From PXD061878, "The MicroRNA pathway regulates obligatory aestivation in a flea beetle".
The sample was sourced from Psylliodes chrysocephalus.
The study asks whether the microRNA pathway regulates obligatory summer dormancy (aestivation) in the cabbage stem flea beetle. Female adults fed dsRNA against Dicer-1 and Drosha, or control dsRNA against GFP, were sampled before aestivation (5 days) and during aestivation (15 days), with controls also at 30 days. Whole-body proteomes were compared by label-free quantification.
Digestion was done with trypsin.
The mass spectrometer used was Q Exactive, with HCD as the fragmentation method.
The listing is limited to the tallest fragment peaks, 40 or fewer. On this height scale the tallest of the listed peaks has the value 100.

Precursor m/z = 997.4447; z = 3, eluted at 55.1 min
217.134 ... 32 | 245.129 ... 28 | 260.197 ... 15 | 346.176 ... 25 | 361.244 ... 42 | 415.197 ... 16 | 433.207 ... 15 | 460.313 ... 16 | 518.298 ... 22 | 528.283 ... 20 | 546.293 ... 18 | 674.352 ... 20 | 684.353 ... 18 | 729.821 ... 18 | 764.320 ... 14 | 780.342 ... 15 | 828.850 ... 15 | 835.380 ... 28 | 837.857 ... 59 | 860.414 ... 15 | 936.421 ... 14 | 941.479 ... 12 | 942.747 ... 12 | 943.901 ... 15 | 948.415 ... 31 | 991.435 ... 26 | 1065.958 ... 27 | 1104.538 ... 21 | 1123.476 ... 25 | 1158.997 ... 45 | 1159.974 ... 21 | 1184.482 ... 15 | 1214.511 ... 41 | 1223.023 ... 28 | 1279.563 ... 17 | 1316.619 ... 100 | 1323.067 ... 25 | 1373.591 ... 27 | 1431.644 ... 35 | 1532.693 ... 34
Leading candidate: FPTSLQADGSDAMHTDPDYSC[Carbamidomethyl]AYVTIK (0.90); alternatively PFTSLQADGSDAMHTDPDYSC[Carbamidomethyl]AYVTIK (0.05)
Modified residues: carbamidomethylation on C21; Molecular formula: C129H192N32O46S2; Error: +0.4 ppm; Share of listed intensity explained: 91%; Bonds covered: 18 of 26; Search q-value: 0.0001; Source protein: Mitochondrial enolase superfamily member 1 (PSYICH_LOCUS1405, A0A9P0G2T3); Protein positions: 118-144; Taxon: Psylliodes chrysocephalus; Precursor neutral mass: 2989.312 Da; Order not shown by the fragments: F1-P2, G9-D11, A12-M13, P17-D18, S20-A22, I26-K27
Peak assignments under the best match:
  217.134 a2
  245.129 b2
  260.197 y2
  346.176 b3
  361.244 y3
  415.197 b4-H2O
  433.207 b4
  460.313 y4
  518.298 a5
  528.283 b5-H2O
  546.293 b5
  674.352 b6
  729.821 b14++
  780.342 b15++
  828.850 b16-H2O++
  835.380 y14++
  837.857 b16++
  860.414 b8
  936.421 y16++
  941.479 y8
  943.901 b18++
  991.435 precursor-H2O+++
  1065.958 y19++
  1104.538 y9
  1123.476 y20++
  1158.997 y21++
  1184.482 b22++
  1214.511 y22-NH3++
  1223.023 y22++
  1279.563 y23++
  1316.619 y11
  1323.067 y24++
  1373.591 y25++
  1431.644 y12
  1532.693 y13